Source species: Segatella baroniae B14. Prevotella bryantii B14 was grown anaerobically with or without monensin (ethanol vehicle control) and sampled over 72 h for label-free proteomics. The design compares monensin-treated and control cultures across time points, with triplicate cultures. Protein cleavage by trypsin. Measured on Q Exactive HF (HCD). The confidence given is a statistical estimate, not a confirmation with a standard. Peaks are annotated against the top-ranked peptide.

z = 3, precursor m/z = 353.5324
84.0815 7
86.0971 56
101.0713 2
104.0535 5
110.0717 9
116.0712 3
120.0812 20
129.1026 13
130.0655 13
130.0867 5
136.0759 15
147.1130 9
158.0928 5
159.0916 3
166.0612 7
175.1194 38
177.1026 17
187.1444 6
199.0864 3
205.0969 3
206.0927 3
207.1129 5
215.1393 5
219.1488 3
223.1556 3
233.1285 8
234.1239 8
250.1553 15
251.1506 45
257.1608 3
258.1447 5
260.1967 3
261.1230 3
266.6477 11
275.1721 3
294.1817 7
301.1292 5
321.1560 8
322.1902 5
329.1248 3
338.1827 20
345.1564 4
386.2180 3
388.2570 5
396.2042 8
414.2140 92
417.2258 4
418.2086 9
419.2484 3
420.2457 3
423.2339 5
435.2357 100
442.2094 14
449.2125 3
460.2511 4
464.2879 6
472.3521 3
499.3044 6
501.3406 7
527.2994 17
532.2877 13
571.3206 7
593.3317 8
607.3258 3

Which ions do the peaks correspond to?
175.1194 [y1 +R], 338.1827 [y2 +Y], 435.2357 [y3 +P], 532.2877 [y4 +P], 266.6477 [y4++], 251.1506 [b2 +IH], 414.2140 [b3 +Y], 527.2994 [b4 +L], 158.0928 [y1-NH3], 321.1560 [y2-NH3], 417.2258 [y3-H2O], 418.2086 [y3-NH3], 396.2042 [b3-H2O], 223.1556 [a2], 386.2180 [a3], 499.3044 [a4], 233.1285 [internal-PY-CO], 261.1230 [internal-PY], 301.1292 [internal-HY], 86.0971 [imm. L/I], 110.0717 [imm. H], 136.0759 [imm. Y]

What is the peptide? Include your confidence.
IHYLPPYR - 0.99

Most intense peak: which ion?
The peak at m/z 435.2357 is y3: the last 3 residues (PYR), charge 1+.

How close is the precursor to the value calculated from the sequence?
Theoretical m/z = 353.5309, thus error = +4.2 ppm.

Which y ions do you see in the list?
y1, y2, y3 and y4.